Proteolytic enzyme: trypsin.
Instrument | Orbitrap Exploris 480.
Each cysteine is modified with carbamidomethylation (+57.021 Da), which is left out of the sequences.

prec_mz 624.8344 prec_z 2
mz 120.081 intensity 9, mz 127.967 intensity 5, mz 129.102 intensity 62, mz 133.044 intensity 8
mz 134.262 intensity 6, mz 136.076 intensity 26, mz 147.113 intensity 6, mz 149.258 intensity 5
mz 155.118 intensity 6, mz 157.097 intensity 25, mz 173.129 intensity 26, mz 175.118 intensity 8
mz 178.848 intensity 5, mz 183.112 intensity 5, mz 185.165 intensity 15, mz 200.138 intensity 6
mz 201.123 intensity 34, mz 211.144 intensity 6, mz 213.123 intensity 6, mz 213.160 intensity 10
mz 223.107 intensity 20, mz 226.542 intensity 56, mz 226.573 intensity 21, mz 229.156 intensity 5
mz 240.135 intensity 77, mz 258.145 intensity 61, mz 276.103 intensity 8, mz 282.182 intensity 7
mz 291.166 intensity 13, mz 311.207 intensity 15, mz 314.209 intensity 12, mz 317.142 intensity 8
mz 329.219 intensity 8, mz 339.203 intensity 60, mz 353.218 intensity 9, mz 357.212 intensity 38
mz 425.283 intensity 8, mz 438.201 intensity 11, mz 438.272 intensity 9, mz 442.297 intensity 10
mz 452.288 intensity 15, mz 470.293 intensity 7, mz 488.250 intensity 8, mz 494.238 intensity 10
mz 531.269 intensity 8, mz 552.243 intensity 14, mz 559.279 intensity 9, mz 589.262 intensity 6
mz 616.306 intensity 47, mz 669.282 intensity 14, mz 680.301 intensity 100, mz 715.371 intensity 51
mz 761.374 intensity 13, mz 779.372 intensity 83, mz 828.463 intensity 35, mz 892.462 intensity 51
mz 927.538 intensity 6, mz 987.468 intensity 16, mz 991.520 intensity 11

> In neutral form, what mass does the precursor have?
Neutral mass = 2 × (m/z − 1.00728) = 1247.654 Da.

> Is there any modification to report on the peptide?
Yes, namely oxidation on M10.

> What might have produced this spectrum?
GVTVIVGANM[+15.9949]SGK
P(correct): 99%
Could also be: nothing close

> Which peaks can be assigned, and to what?
129.10 a2; 147.11 y1; 157.10 b2; 173.13 int. VT-CO; 183.11 int. VT-H2O; 185.17 int. VI-CO; 201.12 int. VT; 213.16 int. VI; 240.14 b3-H2O; 258.15 b3; 291.17 y3; 314.21 int. TVI; 329.22 a4; 339.20 b4-H2O; 357.21 b4; 438.20 y4; 452.29 b5-H2O; 470.29 b5; 552.24 y5; 559.28 y6-CH4SO; 616.31 y7-CH4SO; 680.30 y7; 715.37 y8-CH4SO; 779.37 y8; 892.46 y9; 991.52 y10